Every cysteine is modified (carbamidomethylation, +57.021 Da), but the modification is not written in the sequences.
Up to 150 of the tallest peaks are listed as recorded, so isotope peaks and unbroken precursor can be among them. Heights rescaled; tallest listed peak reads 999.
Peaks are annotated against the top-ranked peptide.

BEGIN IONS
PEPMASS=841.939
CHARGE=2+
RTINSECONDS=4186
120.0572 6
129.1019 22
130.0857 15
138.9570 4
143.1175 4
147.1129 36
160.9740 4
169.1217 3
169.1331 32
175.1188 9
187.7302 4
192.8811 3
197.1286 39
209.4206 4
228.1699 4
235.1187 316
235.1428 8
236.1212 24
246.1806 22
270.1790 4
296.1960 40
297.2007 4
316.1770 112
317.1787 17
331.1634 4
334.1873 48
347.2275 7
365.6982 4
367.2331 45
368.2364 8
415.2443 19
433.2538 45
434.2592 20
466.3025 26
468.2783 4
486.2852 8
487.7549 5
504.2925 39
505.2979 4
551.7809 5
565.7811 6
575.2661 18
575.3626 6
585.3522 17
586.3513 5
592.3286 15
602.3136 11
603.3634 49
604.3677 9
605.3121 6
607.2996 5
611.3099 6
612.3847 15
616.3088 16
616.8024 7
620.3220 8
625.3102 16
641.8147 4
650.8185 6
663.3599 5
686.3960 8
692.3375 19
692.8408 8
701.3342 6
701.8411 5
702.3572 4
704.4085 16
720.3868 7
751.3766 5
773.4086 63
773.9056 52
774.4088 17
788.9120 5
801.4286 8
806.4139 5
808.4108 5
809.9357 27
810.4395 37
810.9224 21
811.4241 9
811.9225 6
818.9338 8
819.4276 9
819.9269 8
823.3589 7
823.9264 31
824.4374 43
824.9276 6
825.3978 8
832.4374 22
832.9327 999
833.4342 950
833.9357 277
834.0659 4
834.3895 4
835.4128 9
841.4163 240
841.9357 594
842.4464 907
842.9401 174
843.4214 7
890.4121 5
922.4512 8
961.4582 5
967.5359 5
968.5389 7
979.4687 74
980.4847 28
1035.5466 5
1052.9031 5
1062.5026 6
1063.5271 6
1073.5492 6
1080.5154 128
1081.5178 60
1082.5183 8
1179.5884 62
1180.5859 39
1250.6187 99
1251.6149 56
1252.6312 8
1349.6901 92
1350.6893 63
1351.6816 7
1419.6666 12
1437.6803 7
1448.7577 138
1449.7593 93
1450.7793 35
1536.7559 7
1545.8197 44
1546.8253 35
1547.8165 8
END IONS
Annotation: 147.1129 -> y1 +K | 246.1806 -> y2 +V | 347.2275 -> y3 +T | 592.3286 -> y6 +GTS | 663.3599 -> y7 +A | 720.3868 -> y8 +G | 835.4128 -> y9 +S(fo) | 922.4512 -> y10 +S | 979.4687 -> y11 +G | 1080.5154 -> y12 +T | 1179.5884 -> y13 +V | 1250.6187 -> y14 +A | 1349.6901 -> y15 +V | 1448.7577 -> y16 +V | 1545.8197 -> y17 +P | 773.4086 -> y17²⁺ | 235.1187 -> b2 +HP | 334.1873 -> b3 +V | 433.2538 -> b4 +V | 504.2925 -> b5 +A | 603.3634 -> b6 +V | 704.4085 -> b7 +T | 625.3102 -> b14²⁺ | 1536.7559 -> b17 +STV | 129.1019 -> y1-H2O | 130.0857 -> y1-NH3 | 228.1699 -> y2-H2O | 961.4582 -> y11-H2O | 1062.5026 -> y12-H2O | 316.1770 -> b3-H2O | 415.2443 -> b4-H2O | 486.2852 -> b5-H2O | 585.3522 -> b6-H2O | 686.3960 -> b7-H2O | 565.7811 -> b13-H2O²⁺ | 616.3088 -> b14-H2O²⁺ | 575.3626 -> a6 | 832.9327 -> parent-H2O²⁺ | 841.9357 -> parent²⁺ | 169.1331 -> int PV-CO | 197.1286 -> int PV | 270.1790 -> int VVA | 296.1960 -> int PVV | 367.2331 -> int PVVA | 466.3025 -> int PVVAV | 236.1212 -> b2 13C | 297.2007 -> int PVV 13C | 317.1787 -> b3-H2O 13C | 368.2364 -> int PVVA 13C | 434.2592 -> b4 13C | 505.2979 -> b5 13C | 586.3513 -> b6-H2O 13C | 604.3677 -> b6 13C | 773.9056 -> y17²⁺ 13C | 774.4088 -> y17²⁺ 13C2 | 833.4342 -> parent-H2O²⁺ 13C | 833.9357 -> parent-H2O²⁺ 13C2 | 1081.5178 -> y12 13C | 1082.5183 -> y12 13C2 | 1180.5859 -> y13 13C | 1251.6149 -> y14 13C | 1350.6893 -> y15 13C | 1351.6816 -> y15 13C2 | 1449.7593 -> y16 13C | 1546.8253 -> y17 13C | 1547.8165 -> y17 13C2
Proposed peptides:
- HPVVAVTGSS(fo)GAGTSTVK	about even, 40%
- HPVVAVTGS(fo)SGAGTSTVK	about even, 40%
- HPVVAVTGSSGAGT(fo)STVK	less likely, 5%

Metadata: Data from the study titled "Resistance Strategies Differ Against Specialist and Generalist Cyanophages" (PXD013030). Sample details: organism: Synechococcus; treatment: uninfected. Peptides were produced with trypsin as the protease. The mass spectrometer used was Q Exactive, with HCD as the fragmentation method.